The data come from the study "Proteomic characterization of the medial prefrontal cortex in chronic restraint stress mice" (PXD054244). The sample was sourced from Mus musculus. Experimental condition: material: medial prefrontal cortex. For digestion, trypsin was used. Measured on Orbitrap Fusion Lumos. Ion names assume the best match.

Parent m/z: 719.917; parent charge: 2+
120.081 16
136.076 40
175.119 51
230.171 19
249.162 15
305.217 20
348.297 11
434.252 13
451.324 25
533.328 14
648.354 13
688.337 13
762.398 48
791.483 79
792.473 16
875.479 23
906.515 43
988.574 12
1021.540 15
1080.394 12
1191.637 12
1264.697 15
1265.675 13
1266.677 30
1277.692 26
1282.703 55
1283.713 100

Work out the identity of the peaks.
136.076	immonium Y
175.119	y1
305.217	intact tag
533.328	b2
648.354	b3
762.398	b4
791.483	y6
875.479	b5
906.515	y7
988.574	b6
1021.540	y8
1264.697	b8

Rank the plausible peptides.
(tmtpro)-LDDNLLYLR
P(correct): 99%
Runners-up: nothing close